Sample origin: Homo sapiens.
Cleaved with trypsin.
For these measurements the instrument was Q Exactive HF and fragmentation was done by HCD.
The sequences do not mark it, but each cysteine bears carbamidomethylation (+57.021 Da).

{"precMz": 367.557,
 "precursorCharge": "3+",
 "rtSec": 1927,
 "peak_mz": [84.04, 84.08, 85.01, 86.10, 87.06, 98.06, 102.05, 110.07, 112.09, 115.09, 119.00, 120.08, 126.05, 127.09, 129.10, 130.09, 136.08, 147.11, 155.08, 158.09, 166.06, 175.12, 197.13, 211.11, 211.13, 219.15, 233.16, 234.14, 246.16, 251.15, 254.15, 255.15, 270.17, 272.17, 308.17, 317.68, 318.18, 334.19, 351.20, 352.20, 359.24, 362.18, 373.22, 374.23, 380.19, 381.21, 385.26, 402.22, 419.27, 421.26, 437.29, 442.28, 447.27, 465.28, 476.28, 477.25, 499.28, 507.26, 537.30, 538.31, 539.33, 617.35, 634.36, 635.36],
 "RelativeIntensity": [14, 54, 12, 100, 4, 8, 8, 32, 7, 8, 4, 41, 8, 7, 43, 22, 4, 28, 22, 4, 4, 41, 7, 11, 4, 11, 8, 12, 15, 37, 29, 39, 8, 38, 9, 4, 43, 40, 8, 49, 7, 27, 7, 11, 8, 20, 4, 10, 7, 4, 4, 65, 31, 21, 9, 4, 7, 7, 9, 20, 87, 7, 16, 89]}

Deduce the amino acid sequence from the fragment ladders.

Neutral precursor mass: 1099.649 Da, from m/z 367.557 at charge 3+.

y ions in order from the C-terminus, measured from water plus a proton (19.018):
y1 175.12: +156.10 = R
y2 272.17: +97.05 = P
y3 385.26: +113.09 = L/I
y4 442.28: +57.02 = G
y5 539.33: +97.05 = P
Subtracting the last y ion from MH+: 561.33 = an unassigned stretch

b fragments, read from the N-terminus, starting with one proton (1.007):
b2 251.15: +250.14 = tentatively H + L/I, order unknown
b3 352.20: +101.05 = T
b4 465.28: +113.08 = L/I

Between the cleavages of b 465.28 and y 539.33, by the precursor mass: 97.05 = P

From these steps alone: <gap 250.14>TLPPGLPR. Read L as L or I.

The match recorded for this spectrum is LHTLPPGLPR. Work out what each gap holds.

250.14: LH, 250.143 by calculation
Whole peptide: calculated 1099.650 Da, measured 1099.649.

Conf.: near certain
Labelled peaks: 86.10: imm L/I, 110.07: imm H, 112.09: imm R-NH3, 127.09: int. PG-CO, 155.08: int. PG, 158.09: y1-NH3, 175.12: y1, 251.15: b2, 255.15: y2-NH3, 270.17: y5^2, 272.17: y2, 334.19: b3-H2O, 352.20: b3, 385.26: y3, 437.29: a4, 442.28: y4, 447.27: b4-H2O, 465.28: b4, 539.33: y5